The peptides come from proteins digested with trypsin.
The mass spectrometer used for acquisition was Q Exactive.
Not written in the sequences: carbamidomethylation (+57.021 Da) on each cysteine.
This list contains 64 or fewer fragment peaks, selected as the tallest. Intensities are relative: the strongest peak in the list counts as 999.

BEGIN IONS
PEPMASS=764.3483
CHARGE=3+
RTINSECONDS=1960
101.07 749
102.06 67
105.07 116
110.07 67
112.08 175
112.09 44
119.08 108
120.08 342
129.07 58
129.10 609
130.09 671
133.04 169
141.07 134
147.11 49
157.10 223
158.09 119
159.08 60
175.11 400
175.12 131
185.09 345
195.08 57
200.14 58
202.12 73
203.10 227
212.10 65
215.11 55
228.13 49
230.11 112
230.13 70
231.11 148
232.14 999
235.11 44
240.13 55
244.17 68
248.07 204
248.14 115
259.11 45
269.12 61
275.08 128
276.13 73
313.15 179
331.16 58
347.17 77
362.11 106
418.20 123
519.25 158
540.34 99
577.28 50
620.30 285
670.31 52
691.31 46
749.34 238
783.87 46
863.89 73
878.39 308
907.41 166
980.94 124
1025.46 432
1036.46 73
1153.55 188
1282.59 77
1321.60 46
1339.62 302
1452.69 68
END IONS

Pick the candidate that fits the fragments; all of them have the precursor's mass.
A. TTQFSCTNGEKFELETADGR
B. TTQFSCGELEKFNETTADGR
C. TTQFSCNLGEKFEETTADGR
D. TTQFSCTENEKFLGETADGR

TTQFSCNLGEKFEETTADGR, option C. Per candidate, the matched b and y ions number 11 for A, 13 for B, 21 for C and 11 for D.

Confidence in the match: 0.99
Labelled peaks: 232.14 [y2], 101.07 [immonium Q], 1025.46 [y9], 175.11 [a2], 185.09 [b2-H2O], 120.08 [immonium F], 878.39 [y8], 1339.62 [y12], 620.30 [y6], 749.34 [y7], 203.10 [b2], 248.07 [internal-SC], 1153.55 [y10], 313.15 [b3-H2O], 133.04 [immonium C(cam)], 907.41 [y16^2+], 519.25 [y5], 175.12 [y1], 275.08 [internal-CN], 980.94 [y17^2+], 418.20 [y4], 158.09 [y1-NH3], 248.14 [internal-QF-CO], 230.11 [internal-TQ], 362.11 [internal-SCN], 347.17 [y3], 1282.59 [y11], 202.12 [internal-TQ-CO], 863.89 [y15^2+], 276.13 [internal-QF], 1036.46 [y18-NH3^2+], 1452.69 [y13], 102.06 [immonium E], 212.10 [internal-TQ-H2O], 331.16 [b3], 200.14 [internal-NL-CO], 215.11 [y2-NH3], 670.31 [y12^2+], 577.28 [y10^2+], 228.13 [internal-NL], 1321.60 [y12-H2O], 783.87 [y14^2+], 112.09 [immonium R-NH3], 235.11 [internal-FS]